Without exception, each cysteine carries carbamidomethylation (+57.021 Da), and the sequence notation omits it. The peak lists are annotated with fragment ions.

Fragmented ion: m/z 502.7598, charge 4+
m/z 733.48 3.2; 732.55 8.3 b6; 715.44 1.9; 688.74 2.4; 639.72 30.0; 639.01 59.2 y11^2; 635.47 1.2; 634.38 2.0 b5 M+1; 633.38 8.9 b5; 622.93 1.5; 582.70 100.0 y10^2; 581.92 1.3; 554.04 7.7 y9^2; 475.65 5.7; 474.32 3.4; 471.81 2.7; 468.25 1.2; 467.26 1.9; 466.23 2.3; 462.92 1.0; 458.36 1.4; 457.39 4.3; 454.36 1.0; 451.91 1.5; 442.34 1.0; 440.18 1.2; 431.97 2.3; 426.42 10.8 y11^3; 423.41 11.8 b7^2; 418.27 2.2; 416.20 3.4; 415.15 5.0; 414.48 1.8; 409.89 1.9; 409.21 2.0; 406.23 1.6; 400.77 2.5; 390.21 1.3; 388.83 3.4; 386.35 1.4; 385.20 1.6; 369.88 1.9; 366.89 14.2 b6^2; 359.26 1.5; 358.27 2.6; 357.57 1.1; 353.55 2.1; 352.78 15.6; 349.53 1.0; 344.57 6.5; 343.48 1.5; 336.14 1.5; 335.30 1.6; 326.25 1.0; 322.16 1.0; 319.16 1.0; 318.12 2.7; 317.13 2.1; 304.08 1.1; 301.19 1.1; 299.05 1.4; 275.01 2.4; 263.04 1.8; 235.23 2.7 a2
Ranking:
1. DFKNQVLGMLETAEKER	99%
Calculated mass: 2007.0095 Da; Intensity explained: 59%; Protein's organism: Gallus gallus; Observed mass: 2007.010 Da; Stretches of unproven order: D1-Q5, M9-R17

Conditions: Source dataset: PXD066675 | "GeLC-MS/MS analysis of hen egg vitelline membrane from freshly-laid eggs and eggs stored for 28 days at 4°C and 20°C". The sample was prepared from Gallus gallus. The sample: strain: Lohmann Tradition laying hens; material: egg vitelline membrane; time: 28 days storage; treatment: storage at 4 °C. The digest was prepared with trypsin. The measurements were made on LTQ Orbitrap Velos. Fragment m/z values are accurate only to about 0.5.